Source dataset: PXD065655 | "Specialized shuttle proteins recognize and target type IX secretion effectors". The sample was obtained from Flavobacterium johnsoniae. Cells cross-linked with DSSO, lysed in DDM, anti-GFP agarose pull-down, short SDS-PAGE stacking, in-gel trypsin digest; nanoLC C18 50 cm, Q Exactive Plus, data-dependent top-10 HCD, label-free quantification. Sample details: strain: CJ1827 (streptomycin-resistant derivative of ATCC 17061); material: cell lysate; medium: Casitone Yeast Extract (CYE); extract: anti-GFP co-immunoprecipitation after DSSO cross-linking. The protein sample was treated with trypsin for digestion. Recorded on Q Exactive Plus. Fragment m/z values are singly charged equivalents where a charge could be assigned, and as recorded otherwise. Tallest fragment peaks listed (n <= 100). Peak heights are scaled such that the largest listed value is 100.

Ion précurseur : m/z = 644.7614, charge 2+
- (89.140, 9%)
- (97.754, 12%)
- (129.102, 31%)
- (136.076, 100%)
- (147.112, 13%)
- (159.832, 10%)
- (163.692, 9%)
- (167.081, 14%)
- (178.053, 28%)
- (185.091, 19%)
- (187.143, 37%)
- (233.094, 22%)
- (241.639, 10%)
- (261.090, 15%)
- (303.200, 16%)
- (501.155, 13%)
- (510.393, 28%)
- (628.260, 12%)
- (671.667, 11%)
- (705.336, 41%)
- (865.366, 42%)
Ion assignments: [(147.112, "y1 +K"), (303.200, "y3 +GV"), (705.336, "y7"), (865.366, "y8 +C(cam)"), (261.090, "b2 +EM"), (129.102, "y1-18"), (233.094, "a2"), (136.076, "Y immonium")]
Peptide: EMYC(cam)TDDAGVK (confidence 99%)
PTMs: carbamidomethylation on C4 | Molecular formula: C52H81N13O21S2 | Calculated mass: 1287.5111 Da | Precursor error: -2.2 ppm | Bond coverage: 5 of 10 | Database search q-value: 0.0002